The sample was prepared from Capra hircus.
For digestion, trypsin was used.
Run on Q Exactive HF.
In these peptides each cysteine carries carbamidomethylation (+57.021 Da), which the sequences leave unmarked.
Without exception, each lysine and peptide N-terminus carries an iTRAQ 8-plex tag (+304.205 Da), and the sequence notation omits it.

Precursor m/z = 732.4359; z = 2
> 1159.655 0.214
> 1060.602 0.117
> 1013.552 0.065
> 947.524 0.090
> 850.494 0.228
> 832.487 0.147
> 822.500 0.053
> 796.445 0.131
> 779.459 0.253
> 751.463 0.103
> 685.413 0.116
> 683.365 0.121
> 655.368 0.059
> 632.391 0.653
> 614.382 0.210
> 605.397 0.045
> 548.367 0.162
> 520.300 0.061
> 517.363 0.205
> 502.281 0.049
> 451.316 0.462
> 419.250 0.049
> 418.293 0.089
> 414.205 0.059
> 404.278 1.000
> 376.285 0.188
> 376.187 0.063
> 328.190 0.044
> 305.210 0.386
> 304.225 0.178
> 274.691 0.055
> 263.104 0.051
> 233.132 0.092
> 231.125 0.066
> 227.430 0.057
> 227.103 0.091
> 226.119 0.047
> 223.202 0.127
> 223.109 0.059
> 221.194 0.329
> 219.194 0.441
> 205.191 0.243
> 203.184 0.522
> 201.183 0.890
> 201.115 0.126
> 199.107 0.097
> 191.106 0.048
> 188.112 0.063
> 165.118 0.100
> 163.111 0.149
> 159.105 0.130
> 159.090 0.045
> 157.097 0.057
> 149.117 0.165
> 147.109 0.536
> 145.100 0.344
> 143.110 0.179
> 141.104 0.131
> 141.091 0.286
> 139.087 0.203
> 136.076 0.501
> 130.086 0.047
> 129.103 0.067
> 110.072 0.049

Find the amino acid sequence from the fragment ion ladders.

The precursor at m/z 732.4359, charge 2+, has a neutral mass of 1462.857 Da.

Start at 19.018 (water plus a proton) and follow the y series from the C-terminus:
y1 451.316: +432.298 = K(+304.21)
y2 614.382: +163.066 = Y
y3 685.413: +71.031 = A
y4 832.487: +147.074 = F
y5 947.524: +115.037 = D
y6 1060.602: +113.078 = L/I
Interval from the last y ion to the full peptide (MH+): 403.26 = V with the terminal +304.21

The b ladder begins at 1.007 (a proton) and is read from the N-terminus:
b1 404.278: +403.271 = V with the terminal +304.21
b2 517.363: +113.085 = L/I
b3 632.391: +115.028 = D
b4 779.459: +147.068 = F
b5 850.494: +71.035 = A
b6 1013.552: +163.058 = Y
From the end of the b ladder to the whole peptide (MH+, less water): 432.30 = K(+304.21)

Result: VLDFAYK, 1462.865 Da (calculated). The ladders do not distinguish L from I.

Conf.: very strong, 99%
Interpreted peaks: 451.316 -> y1 +K; 614.382 -> y2 +Y; 685.413 -> y3 +A; 832.487 -> y4 +F; 947.524 -> y5 +D; 1060.602 -> y6 +L; 404.278 -> b1 +V; 517.363 -> b2 +L; 632.391 -> b3 +D; 779.459 -> b4 +F; 850.494 -> b5 +A; 1013.552 -> b6 +Y; 376.285 -> a1; 751.463 -> a4; 822.500 -> a5; 376.187 -> int. LDF; 136.076 -> immonium Y; 305.210 -> whole tag